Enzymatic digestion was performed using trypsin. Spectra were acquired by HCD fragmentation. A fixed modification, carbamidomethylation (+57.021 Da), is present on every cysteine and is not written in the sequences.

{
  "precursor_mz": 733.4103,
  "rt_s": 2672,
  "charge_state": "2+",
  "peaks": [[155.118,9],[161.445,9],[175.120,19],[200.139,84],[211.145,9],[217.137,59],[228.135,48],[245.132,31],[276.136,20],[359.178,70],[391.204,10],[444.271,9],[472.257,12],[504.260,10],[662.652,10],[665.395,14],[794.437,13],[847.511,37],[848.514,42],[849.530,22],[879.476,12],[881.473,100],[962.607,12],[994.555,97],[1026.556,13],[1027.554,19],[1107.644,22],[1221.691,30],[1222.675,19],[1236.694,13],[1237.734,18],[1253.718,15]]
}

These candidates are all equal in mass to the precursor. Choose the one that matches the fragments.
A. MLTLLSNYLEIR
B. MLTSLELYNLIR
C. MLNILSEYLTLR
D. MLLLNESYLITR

Chosen: C (MLNILSEYLTLR).

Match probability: 99%
Labelled peaks:
m/z 881.473: y7
m/z 994.555: y8
m/z 200.139: LN-CO internal
m/z 359.178: b3
m/z 217.137: a2
m/z 228.135: LN internal
m/z 245.132: b2
m/z 1221.691: y10
m/z 1107.644: y9
m/z 175.120: y1
m/z 665.395: y5
m/z 794.437: y6
m/z 472.257: b4